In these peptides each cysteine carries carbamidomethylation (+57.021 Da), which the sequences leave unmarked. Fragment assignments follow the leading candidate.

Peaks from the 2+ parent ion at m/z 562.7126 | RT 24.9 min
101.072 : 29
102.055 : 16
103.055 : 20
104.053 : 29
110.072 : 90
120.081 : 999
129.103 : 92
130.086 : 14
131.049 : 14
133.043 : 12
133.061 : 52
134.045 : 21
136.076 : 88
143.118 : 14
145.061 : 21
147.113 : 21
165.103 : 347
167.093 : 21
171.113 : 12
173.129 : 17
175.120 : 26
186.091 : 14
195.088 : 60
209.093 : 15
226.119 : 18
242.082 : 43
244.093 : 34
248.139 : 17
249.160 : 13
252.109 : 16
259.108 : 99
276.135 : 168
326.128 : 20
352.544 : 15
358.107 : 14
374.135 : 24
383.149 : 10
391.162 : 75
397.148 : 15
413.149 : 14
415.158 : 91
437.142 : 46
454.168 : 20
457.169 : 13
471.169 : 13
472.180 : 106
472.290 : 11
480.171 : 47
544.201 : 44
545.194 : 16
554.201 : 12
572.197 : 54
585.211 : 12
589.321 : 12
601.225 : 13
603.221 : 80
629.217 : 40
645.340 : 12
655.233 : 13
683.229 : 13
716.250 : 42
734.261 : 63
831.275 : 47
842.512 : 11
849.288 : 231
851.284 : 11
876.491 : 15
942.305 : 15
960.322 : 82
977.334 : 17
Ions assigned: 134.045 (y1 +D); 415.158 (y4 +HGS); 472.180 (y5 +G); 603.221 (y6 +M); 734.261 (y7 +M); 849.288 (y8 +D); 276.135 (b2 +FQ); 391.162 (b3 +D); 397.148 (y4-H2O); 454.168 (y5-H2O); 585.211 (y6-H2O); 716.250 (y7-H2O); 831.275 (y8-H2O); 960.322 (y9-NH3); 480.171 (y9-H2O(2+)); 259.108 (b2-NH3); 374.135 (b3-NH3); 248.139 (a2); 554.201 (p-NH3(2+)); 145.061 (int. GS); 167.093 (int. GH-CO); 195.088 (int. GH); 244.093 (int. QD); 252.109 (int. GHG); 326.128 (int. MGH); 383.149 (int. MGHG); 457.169 (int. MMGH); 101.072 (Q immonium); 104.053 (M immonium); 110.072 (H immonium); 120.081 (F immonium)
Leading candidate: FQDMMGHGSD (high)
Modified residues: none
Mass error: +3.9 ppm
Backbone bonds with an ion: 6 of 9
Protein: X-ray repair cross-complementing protein 6 (XRCC6, P12956)
Species: Homo sapiens
Order not fixed by the main ion series: F1-Q2, H7-S9

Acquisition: The sample was sourced from Homo sapiens. Recorded for this sample: strain: HUVEC; material: endothelial cell lysate immunoprecipitate; treatment: VEGF; time: 60 min; extract: control IP (mouse IgG); method: nanoLC-MS/MS Q Exactive, label-free DDA. Fragmentation mode: HCD.